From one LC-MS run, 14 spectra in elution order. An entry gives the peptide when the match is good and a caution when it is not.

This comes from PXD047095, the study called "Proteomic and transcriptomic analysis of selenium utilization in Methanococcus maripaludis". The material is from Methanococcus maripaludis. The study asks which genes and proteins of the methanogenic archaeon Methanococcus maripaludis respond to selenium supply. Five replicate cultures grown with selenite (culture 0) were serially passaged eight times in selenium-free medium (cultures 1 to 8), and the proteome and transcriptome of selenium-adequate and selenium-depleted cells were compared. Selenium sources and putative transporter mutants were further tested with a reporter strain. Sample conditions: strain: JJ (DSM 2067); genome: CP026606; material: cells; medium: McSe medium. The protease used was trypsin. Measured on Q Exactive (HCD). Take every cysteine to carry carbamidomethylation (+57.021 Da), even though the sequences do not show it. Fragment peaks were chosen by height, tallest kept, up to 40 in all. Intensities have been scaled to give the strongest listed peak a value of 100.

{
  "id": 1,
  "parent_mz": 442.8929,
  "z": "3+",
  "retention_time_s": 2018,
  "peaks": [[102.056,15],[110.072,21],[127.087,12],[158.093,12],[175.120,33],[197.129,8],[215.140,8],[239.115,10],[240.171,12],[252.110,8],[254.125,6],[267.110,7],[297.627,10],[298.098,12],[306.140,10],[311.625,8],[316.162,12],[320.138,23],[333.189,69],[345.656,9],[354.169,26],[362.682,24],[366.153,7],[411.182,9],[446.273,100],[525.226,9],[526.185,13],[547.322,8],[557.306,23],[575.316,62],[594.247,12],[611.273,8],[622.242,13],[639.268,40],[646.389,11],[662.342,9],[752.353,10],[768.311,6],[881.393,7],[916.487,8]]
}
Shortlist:
1. ICHNNLEIGTR [high]
Chemical formula: C54H91N19O18S
Monoisotopic mass: 1325.6510 Da
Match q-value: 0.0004
Matched peaks: 175.120 (y1 +R); 333.189 (y3 +GT); 446.273 (y4 +I); 575.316 (y5 +E); 916.487 (y8 +NNL); 411.182 (b3 +ICH); 525.226 (b4 +N); 639.268 (b5 +N); 320.138 (b5++); 752.353 (b6 +L); 881.393 (b7 +E); 158.093 (y1-NH3); 316.162 (y3-NH3); 557.306 (y5-H2O); 622.242 (b5-NH3); 311.625 (b5-NH3++); 611.273 (a5); 252.110 (int HN); 298.098 (int CH); 366.153 (int HNN); 526.185 (int CHNN); 102.056 (immonium E); 110.072 (immonium H)

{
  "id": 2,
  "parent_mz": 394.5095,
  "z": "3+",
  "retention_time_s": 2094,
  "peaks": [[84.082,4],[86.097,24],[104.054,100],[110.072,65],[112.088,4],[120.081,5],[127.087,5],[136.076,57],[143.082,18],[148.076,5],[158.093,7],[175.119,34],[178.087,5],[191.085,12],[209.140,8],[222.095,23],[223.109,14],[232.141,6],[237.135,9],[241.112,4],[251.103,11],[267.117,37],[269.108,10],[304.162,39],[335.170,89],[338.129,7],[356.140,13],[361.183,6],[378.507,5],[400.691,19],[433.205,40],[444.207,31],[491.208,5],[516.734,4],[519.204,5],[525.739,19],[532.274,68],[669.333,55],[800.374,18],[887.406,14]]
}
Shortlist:
1. MYSMHVEER [high]
Chemical formula: C49H76N14O16S2
Monoisotopic mass: 1180.5005 Da
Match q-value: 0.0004
Matched peaks: 175.119 (y1 +R); 304.162 (y2 +E); 433.205 (y3 +E); 532.274 (y4 +V); 669.333 (y5 +H); 335.170 (y5++); 800.374 (y6 +M); 400.691 (y6++); 887.406 (y7 +S); 444.207 (y7++); 525.739 (y8++ +Y); 158.093 (y1-NH3); 516.734 (y8-H2O++); 267.117 (a2); 209.140 (int HV-CO); 223.109 (int YS-CO); 237.135 (int HV); 241.112 (int MH-CO); 251.103 (int YS); 269.108 (int MH); 338.129 (int SMH-H2O); 356.140 (int SMH); 519.204 (int YSMH); 104.054 (immonium M); 110.072 (immonium H); 112.088 (immonium R-NH3); 136.076 (immonium Y)

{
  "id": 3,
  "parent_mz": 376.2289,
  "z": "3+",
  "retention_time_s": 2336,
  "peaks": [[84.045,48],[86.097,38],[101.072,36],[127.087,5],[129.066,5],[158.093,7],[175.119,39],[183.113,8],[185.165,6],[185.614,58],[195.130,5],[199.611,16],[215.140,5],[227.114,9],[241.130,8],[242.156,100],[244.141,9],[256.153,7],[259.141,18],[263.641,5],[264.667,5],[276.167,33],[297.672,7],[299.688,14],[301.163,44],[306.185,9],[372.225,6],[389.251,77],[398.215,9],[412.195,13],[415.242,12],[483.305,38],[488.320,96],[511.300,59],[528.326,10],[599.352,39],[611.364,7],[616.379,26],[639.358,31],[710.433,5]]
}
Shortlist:
1. SRGPIQVLTR [high]
Chemical formula: C48H87N17O14
Monoisotopic mass: 1125.6618 Da
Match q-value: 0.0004
Matched peaks: 175.119 (y1 +R); 276.167 (y2 +T); 389.251 (y3 +L); 195.130 (y3++); 488.320 (y4 +V); 616.379 (y5 +Q); 244.141 (b2 +SR); 301.163 (b3 +G); 398.215 (b4 +P); 199.611 (b4++); 511.300 (b5 +I); 256.153 (b5++); 639.358 (b6 +Q); 158.093 (y1-NH3); 259.141 (y2-NH3); 372.225 (y3-NH3); 599.352 (y5-NH3); 299.688 (y5-H2O++); 227.114 (b2-NH3); 483.305 (a5); 611.364 (a6); 215.140 (int LT); 84.045 (immonium Q-NH3); 86.097 (immonium L/I); 101.072 (immonium Q)

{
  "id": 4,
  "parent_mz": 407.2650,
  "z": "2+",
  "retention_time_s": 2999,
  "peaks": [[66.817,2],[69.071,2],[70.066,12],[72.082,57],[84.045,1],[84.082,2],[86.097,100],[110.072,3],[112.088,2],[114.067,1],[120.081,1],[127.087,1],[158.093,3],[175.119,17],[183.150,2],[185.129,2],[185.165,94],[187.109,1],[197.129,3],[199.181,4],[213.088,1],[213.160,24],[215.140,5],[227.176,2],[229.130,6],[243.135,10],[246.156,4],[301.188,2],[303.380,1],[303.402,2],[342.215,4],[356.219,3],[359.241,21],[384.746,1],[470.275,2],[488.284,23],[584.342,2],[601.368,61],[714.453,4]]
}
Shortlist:
1. VILEIAR [high]
Chemical formula: C37H68N10O10
Monoisotopic mass: 812.5120 Da
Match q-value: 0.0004
Matched peaks: 175.119 (y1 +R); 246.156 (y2 +A); 359.241 (y3 +I); 488.284 (y4 +E); 601.368 (y5 +L); 301.188 (y5++); 714.453 (y6 +I); 213.160 (b2 +VI); 158.093 (y1-NH3); 229.130 (y2-NH3); 342.215 (y3-NH3); 470.275 (y4-H2O); 584.342 (y5-NH3); 185.165 (a2); 185.129 (int IA); 199.181 (int IL-CO); 215.140 (int LE-CO); 227.176 (int IL); 243.135 (int LE); 356.219 (int ILE); 72.082 (immonium V); 84.045 (immonium E-H2O); 86.097 (immonium L/I); 112.088 (immonium R-NH3)

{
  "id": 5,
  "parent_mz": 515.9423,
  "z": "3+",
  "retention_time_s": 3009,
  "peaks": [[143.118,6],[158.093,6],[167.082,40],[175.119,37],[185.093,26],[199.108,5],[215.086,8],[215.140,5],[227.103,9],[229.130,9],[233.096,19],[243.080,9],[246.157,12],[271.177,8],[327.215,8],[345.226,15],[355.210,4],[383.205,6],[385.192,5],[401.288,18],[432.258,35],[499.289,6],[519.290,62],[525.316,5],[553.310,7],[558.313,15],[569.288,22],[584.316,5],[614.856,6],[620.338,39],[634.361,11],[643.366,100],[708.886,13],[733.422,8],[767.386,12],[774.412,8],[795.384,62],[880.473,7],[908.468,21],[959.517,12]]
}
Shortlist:
1. EMGLRPELTSSVAR [high]
Chemical formula: C64H112N20O22S
Monoisotopic mass: 1544.7981 Da
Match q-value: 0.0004
Matched peaks: 175.119 (y1 +R); 246.157 (y2 +A); 345.226 (y3 +V); 432.258 (y4 +S); 519.290 (y5 +S); 620.338 (y6 +T); 733.422 (y7 +L); 959.517 (y9 +PE); 558.313 (y10++ +R); 614.856 (y11++ +L); 643.366 (y12++ +G); 708.886 (y13++ +M); 158.093 (y1-NH3); 229.130 (y2-NH3); 327.215 (y3-H2O); 634.361 (y12-H2O++); 243.080 (b2-H2O); 569.288 (b5-H2O); 795.384 (b7-H2O); 908.468 (b8-H2O); 233.096 (a2); 199.108 (int PE-CO); 215.140 (int LT); 227.103 (int PE); 383.205 (int RPE)

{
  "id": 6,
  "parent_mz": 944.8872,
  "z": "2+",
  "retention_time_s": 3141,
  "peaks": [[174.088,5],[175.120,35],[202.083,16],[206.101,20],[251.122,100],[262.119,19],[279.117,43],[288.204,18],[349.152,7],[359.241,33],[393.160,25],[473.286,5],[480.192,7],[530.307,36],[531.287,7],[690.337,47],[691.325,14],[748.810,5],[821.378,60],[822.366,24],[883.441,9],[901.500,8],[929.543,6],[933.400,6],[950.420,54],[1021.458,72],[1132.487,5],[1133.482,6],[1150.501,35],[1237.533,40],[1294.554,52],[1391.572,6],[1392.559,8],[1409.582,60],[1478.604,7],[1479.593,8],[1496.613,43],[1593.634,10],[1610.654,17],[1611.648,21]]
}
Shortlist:
1. MFNSDGSEAEMCGNAIR [high]
Chemical formula: C74H117N23O29S3
Monoisotopic mass: 1887.7550 Da
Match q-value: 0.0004
Matched peaks: 175.120 (y1 +R); 288.204 (y2 +I); 359.241 (y3 +A); 473.286 (y4 +N); 530.307 (y5 +G); 690.337 (y6 +C); 821.378 (y7 +M); 950.420 (y8 +E); 1021.458 (y9 +A); 1150.501 (y10 +E); 1237.533 (y11 +S); 1294.554 (y12 +G); 1409.582 (y13 +D); 1496.613 (y14 +S); 748.810 (y14++); 1610.654 (y15 +N); 279.117 (b2 +MF); 393.160 (b3 +N); 480.192 (b4 +S); 933.400 (y8-NH3); 1132.487 (y10-H2O); 1133.482 (y10-NH3); 1391.572 (y13-H2O); 1392.559 (y13-NH3); 1478.604 (y14-H2O); 1479.593 (y14-NH3); 1593.634 (y15-NH3); 251.122 (a2); 174.088 (int NS-CO); 202.083 (int NS); 262.119 (int FN); 349.152 (int FNS); 1611.648 (y15 13C)

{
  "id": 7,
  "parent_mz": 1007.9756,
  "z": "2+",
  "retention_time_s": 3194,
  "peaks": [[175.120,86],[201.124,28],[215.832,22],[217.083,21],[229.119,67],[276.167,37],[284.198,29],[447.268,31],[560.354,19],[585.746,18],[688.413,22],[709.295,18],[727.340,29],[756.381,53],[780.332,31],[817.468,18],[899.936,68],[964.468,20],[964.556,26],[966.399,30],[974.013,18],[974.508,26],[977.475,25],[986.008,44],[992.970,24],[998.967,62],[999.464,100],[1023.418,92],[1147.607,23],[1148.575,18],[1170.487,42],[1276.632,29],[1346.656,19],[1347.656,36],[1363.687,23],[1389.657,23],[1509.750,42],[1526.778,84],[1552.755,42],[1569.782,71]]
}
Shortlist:
1. SESAEFAQRPFGGQSFNR [low]
Matched peaks: 175.120 (y1 +R); 756.381 (y13++); 899.936 (y16++ +SAE); 964.468 (y17++ +E); 217.083 (b2 +SE); 1276.632 (y11-NH3); 1347.656 (y12-NH3); 998.967 (parent-H2O++); 999.464 (parent-NH3++)

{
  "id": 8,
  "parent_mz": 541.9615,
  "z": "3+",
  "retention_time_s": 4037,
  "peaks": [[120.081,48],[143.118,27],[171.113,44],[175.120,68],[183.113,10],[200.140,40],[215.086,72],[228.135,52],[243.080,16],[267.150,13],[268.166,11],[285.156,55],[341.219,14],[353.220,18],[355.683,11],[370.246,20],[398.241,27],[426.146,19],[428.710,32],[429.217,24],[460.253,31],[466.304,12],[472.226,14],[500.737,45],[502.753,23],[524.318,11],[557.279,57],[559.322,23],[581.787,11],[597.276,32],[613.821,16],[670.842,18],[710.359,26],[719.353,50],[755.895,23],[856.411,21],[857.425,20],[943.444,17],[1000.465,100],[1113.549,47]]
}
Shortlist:
1. IGLNIIGSHCVGIDR [high]
Chemical formula: C69H118N22O21S
Monoisotopic mass: 1622.8563 Da
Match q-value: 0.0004
Matched peaks: 175.120 (y1 +R); 460.253 (y4 +GID); 559.322 (y5 +V); 719.353 (y6 +C); 856.411 (y7 +H); 428.710 (y7++); 943.444 (y8 +S); 472.226 (y8++); 1000.465 (y9 +G); 500.737 (y9++); 1113.549 (y10 +I); 557.279 (y10++); 613.821 (y11++ +I); 670.842 (y12++ +N); 755.895 (y14++ +GL); 171.113 (b2 +IG); 398.241 (b4 +LN); 143.118 (a2); 370.246 (a4); 200.140 (int LN-CO); 228.135 (int LN); 285.156 (int GLN); 341.219 (int LNI)

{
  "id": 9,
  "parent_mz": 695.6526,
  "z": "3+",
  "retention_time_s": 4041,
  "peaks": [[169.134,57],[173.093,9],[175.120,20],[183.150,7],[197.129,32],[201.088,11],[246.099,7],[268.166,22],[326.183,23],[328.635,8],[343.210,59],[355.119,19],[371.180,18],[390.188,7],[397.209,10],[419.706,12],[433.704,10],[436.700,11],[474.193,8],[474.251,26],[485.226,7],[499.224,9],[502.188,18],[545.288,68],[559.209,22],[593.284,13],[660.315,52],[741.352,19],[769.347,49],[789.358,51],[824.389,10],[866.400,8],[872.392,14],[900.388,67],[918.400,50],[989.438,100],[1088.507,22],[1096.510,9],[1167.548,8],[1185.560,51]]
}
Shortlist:
1. GCHFGPIMPVAEEDAMPAR [high]
Chemical formula: C89H137N25O27S3
Monoisotopic mass: 2083.9278 Da
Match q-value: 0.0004
Matched peaks: 175.120 (y1 +R); 343.210 (y3 +PA); 474.251 (y4 +M); 545.288 (y5 +A); 660.315 (y6 +D); 789.358 (y7 +E); 918.400 (y8 +E); 989.438 (y9 +A); 1088.507 (y10 +V); 1185.560 (y11 +P); 593.284 (y11++); 355.119 (b3 +GCH); 502.188 (b4 +F); 559.209 (b5 +G); 328.635 (b6++ +P); 769.347 (b7 +I); 900.388 (b8 +M); 499.224 (b9++ +P); 1096.510 (b10 +V); 1167.548 (b11 +A); 326.183 (y3-NH3); 474.193 (a4); 741.352 (a7); 872.392 (a8); 169.134 (int PV-CO); 173.093 (int AE-CO); 197.129 (int PV); 201.088 (int AE); 268.166 (int GPI); 397.209 (int PVAE)

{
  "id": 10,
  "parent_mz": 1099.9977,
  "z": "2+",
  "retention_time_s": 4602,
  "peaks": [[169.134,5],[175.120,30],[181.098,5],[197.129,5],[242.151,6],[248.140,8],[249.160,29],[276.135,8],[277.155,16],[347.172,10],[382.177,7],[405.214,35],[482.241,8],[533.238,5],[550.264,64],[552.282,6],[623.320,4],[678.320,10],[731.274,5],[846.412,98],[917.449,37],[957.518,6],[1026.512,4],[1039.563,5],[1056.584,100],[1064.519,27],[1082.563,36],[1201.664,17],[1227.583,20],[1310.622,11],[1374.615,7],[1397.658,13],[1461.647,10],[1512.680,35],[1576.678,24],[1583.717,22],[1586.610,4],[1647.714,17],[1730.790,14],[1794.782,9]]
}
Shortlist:
1. YIQFADSM(ox)YFAPAQPYDR [high]
Chemical formula: C102H139N23O30S
Monoisotopic mass: 2197.9779 Da
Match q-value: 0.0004
Matched peaks: 175.120 (y1 +R); 550.264 (y4 +PYD); 678.320 (y5 +Q); 846.412 (y7 +PA); 917.449 (y8 +A); 1064.519 (y9 +F); 1227.583 (y10 +Y); 1374.615 (y11 +M(ox)); 1461.647 (y12 +S); 1576.678 (y13 +D); 1647.714 (y14 +A); 1794.782 (y15 +F); 277.155 (b2 +YI); 405.214 (b3 +Q); 552.282 (b4 +F); 623.320 (b5 +A); 533.238 (y4-NH3); 1310.622 (y11-CH4SO); 1397.658 (y12-CH4SO); 1512.680 (y13-CH4SO); 1583.717 (y14-CH4SO); 1730.790 (y15-CH4SO); 249.160 (a2); 242.151 (int IQ); 248.140 (int QF-CO); 276.135 (int QF); 347.172 (int QFA); 382.177 (int YFA)

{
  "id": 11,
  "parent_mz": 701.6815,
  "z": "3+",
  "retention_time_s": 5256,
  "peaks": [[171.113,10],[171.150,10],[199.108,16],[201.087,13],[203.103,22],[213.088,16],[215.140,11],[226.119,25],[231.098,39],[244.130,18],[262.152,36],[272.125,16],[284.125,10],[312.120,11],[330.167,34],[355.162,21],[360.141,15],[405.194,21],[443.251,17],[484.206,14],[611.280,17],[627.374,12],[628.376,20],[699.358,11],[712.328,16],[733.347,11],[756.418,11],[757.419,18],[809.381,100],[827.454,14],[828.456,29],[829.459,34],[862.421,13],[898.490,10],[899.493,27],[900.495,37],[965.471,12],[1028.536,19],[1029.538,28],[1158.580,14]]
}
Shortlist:
1. VVEEELYIYGVPTSFDSR [fairly high]
Chemical formula: C96H143N21O32
Monoisotopic mass: 2102.0208 Da
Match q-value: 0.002
Matched peaks: 262.152 (y2 +SR); 611.280 (y5 +SFD); 712.328 (y6 +T); 809.381 (y7 +P); 405.194 (y7++); 965.471 (y9 +GV); 699.358 (b6); 862.421 (b7 +Y); 171.150 (a2)

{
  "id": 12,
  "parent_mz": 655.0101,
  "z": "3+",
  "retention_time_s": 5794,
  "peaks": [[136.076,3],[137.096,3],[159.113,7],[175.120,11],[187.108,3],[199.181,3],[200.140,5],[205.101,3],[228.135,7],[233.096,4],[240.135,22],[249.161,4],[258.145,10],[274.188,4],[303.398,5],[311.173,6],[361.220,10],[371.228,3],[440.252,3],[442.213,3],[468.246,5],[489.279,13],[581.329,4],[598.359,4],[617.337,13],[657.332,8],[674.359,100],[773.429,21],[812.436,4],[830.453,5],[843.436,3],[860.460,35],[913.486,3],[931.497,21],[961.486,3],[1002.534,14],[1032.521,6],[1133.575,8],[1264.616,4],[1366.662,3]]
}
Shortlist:
1. GSLLNITMMAASVGQQSVR [high]
Chemical formula: C81H143N25O27S2
Monoisotopic mass: 1962.0027 Da
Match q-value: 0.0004
Matched peaks: 175.120 (y1 +R); 274.188 (y2 +V); 361.220 (y3 +S); 489.279 (y4 +Q); 617.337 (y5 +Q); 674.359 (y6 +G); 773.429 (y7 +V); 860.460 (y8 +S); 931.497 (y9 +A); 1002.534 (y10 +A); 1133.575 (y11 +M); 1264.616 (y12 +M); 258.145 (b3 +GSL); 371.228 (b4 +L); 598.359 (b6 +NI); 830.453 (b8 +TM); 961.486 (b9 +M); 1032.521 (b10 +A); 657.332 (y6-NH3); 843.436 (y8-NH3); 913.486 (y9-H2O); 240.135 (b3-H2O); 468.246 (b5-NH3); 581.329 (b6-NH3); 812.436 (b8-H2O); 159.113 (int SV-CO); 187.108 (int SV); 200.140 (int LN-CO); 205.101 (int TM-CO); 228.135 (int LN); 233.096 (int TM)

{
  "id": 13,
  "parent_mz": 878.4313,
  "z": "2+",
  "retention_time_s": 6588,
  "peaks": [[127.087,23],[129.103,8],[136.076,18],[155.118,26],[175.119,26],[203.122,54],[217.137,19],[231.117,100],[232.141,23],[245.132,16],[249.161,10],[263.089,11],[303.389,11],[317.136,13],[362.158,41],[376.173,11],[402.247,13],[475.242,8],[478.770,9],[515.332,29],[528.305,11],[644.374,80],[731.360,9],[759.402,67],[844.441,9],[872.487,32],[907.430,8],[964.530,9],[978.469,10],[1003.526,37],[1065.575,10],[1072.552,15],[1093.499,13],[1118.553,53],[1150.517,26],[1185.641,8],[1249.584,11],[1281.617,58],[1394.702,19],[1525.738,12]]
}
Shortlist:
1. VMMLYDMLDELGIGR [high]
Chemical formula: C76H126N18O23S3
Monoisotopic mass: 1754.8405 Da
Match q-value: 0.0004
Matched peaks: 175.119 (y1 +R); 232.141 (y2 +G); 402.247 (y4 +GI); 515.332 (y5 +L); 644.374 (y6 +E); 759.402 (y7 +D); 872.487 (y8 +L); 1003.526 (y9 +M); 1118.553 (y10 +D); 1281.617 (y11 +Y); 1394.702 (y12 +L); 1525.738 (y13 +M); 231.117 (b2 +VM); 362.158 (b3 +M); 475.242 (b4 +L); 203.122 (a2); 217.137 (int ML-CO); 245.132 (int ML); 263.089 (int MM); 376.173 (int MML); 136.076 (immonium Y)

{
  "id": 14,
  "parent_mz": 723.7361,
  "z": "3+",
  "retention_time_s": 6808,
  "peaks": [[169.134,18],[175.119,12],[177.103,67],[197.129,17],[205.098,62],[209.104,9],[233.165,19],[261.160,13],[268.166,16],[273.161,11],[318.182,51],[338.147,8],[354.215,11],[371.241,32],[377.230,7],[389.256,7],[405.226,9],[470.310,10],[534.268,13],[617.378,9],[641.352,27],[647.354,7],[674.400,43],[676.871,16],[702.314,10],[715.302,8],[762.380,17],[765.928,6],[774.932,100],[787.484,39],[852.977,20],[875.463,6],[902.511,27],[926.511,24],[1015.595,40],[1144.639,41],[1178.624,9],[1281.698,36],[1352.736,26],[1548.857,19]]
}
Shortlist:
1. GFLFGVPVAHELDIGFVPVR [high]
Chemical formula: C105H157N25O25
Monoisotopic mass: 2168.1782 Da
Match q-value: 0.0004
Matched peaks: 175.119 (y1 +R); 371.241 (y3 +PV); 470.310 (y4 +V); 617.378 (y5 +F); 674.400 (y6 +G); 787.484 (y7 +I); 902.511 (y8 +D); 1015.595 (y9 +L); 1144.639 (y10 +E); 1281.698 (y11 +H); 641.352 (y11++); 1352.736 (y12 +A); 676.871 (y12++); 1548.857 (y14 +PV); 774.932 (y14++); 852.977 (y16++ +GV); 926.511 (y17++ +F); 205.098 (b2 +GF); 318.182 (b3 +L); 354.215 (y3-NH3); 765.928 (y14-H2O++); 177.103 (a2); 169.134 (int VP-CO); 197.129 (int VP); 209.104 (int AH); 233.165 (int FL-CO); 261.160 (int FL); 268.166 (int PVA); 338.147 (int AHE); 405.226 (int PVAH); 534.268 (int PVAHE); 647.354 (int PVAHEL)